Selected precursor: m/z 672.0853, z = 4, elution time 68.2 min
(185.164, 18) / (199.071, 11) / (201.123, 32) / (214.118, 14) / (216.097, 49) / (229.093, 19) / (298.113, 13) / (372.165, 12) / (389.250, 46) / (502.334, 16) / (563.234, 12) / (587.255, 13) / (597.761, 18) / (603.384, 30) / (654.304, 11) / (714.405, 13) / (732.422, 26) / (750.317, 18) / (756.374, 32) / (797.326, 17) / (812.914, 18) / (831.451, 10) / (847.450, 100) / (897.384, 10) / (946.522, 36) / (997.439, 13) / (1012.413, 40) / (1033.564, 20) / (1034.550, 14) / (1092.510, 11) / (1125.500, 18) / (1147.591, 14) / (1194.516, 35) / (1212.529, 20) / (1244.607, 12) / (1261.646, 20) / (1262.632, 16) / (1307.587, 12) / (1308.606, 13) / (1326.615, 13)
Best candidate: SQYAHYFDLSLVNNSVDETLK(+114.04)K (99%)
Precursor error: +1.4 ppm
Backbone bonds with an ion: 15 of 21
Precursor neutral mass: 2684.312 Da
Fragment assignments:
| m/z | ion |
|---|---|
| 199.071 | b(2)-NH3 |
| 201.123 | internal-LS |
| 214.118 | internal-VN |
| 216.097 | b(2) |
| 229.093 | internal-NN |
| 372.165 | internal-YAH |
| 389.250 | y(2) |
| 502.334 | y(3) |
| 587.255 | b(5) |
| 597.761 | b(10)-H2O++ |
| 603.384 | y(4) |
| 654.304 | b(11)-H2O++ |
| 714.405 | y(5)-H2O |
| 732.422 | y(5) |
| 750.317 | b(6) |
| 847.450 | y(6) |
| 897.384 | b(7) |
| 946.522 | y(7) |
| 1012.413 | b(8) |
| 1125.500 | b(9) |
| 1147.591 | y(9) |
| 1194.516 | b(10)-H2O |
| 1212.529 | b(10) |
| 1244.607 | y(10)-NH3 |
| 1261.646 | y(10) |

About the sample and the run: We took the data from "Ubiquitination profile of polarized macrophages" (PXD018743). Taxon: Mus musculus. Sample conditions: material: macrophages; treatment: interleukin-4; extract: K-ε-GG ubiquitin remnant peptide enrichment. Digestion: trypsin. MS/MS on Q Exactive, fragmentation by HCD.